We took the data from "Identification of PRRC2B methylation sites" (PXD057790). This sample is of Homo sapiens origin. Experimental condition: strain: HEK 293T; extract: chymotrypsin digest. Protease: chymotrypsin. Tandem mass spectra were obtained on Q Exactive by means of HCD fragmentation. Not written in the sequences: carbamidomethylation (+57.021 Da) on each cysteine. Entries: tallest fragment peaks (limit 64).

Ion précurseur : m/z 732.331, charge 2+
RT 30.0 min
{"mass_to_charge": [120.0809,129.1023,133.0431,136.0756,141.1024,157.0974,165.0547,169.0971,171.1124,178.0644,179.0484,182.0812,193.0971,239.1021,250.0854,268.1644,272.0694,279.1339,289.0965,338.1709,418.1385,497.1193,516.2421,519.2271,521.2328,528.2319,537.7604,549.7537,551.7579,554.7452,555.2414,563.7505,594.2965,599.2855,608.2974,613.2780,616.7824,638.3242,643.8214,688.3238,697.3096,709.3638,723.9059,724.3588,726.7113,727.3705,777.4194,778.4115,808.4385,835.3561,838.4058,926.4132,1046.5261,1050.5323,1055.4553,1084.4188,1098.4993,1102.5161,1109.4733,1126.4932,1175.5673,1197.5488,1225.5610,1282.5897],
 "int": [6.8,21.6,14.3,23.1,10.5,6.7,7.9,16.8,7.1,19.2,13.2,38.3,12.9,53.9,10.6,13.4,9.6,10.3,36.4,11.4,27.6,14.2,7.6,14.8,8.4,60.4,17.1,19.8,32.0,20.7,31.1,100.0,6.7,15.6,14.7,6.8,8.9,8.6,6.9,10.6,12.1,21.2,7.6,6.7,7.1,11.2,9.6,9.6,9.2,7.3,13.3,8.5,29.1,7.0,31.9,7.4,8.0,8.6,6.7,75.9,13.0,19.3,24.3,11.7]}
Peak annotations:
mz,ion
129.1023,int VG-CO
133.0431,a1+
136.0756,Y immonium
157.0974,int VG
171.1124,int AV
182.0812,y1+
239.1021,y2+
272.0694,b2-NH3+
289.0965,b2+
338.1709,y3+
418.1385,b3+
519.2271,b9-H2O++
528.2319,b9++
554.7452,b10-H2O++
555.2414,b10-NH3++
563.7505,b10++
638.3242,int PRGPTE
926.4132,b8+
1046.5261,y10+
1055.4553,b9+
1098.4993,a10+
1109.4733,b10-NH3+
1126.4932,b10+
1175.5673,y11+
1225.5610,b11+
1282.5897,b12+
Ranking: {"CQEPRGPTEAVGY": "99%"}
Formula: C61H94N18O22S
Calculated monoisotopic mass: 1462.6511 Da
Matched intensity: 61%
Cleavages seen: 7 of 12
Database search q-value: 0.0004
Protein's organism: Homo sapiens